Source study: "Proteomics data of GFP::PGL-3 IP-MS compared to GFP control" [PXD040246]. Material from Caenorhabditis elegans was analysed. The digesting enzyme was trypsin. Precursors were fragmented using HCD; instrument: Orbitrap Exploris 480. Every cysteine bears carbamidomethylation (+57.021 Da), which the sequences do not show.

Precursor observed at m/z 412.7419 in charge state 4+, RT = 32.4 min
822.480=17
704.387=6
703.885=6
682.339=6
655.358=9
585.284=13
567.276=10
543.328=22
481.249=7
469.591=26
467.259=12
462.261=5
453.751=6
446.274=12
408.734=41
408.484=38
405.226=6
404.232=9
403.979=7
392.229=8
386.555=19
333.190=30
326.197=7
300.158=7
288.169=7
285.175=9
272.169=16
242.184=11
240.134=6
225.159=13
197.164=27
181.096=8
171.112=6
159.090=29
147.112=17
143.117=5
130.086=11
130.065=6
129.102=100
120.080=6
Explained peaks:
y1 147.112
y2 333.190
y3 446.274
y4 543.328
y4^2 272.169
y7 822.480
y11^2 655.358
y12^2 703.885
y12^3 469.591
b2 242.184
b8^2 462.261
y1-H2O 129.102
y1-NH3 130.086
y8-H2O^2 467.259
b2-NH3 225.159
b7-NH3^2 405.226
b8-NH3^2 453.751
prec-NH3^4 408.484
int T[Dehydrated]P 181.096
int PTEKE 585.284
int PTEKEP 682.339
imm W 159.090
prec-NH3^4+i 408.734
y12^2+i 704.387
Proposed peptides: {"KIPTEKEPVT[Dehydrated]PIWK": 0.85, "something else": 0.15}
Modifications: dehydration on T10
Molecular formula: C79H126N18O20
Monoisotopic mass: 1646.9396 Da
Intensity explained: 76%
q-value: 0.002
Protein match: Large ribosomal subunit protein eL20 (rpl-18A, O44480)
Protein positions: 19-32
Taxon: Caenorhabditis elegans
Stretches of unproven order: K1-I2, T4-E7, V9-T10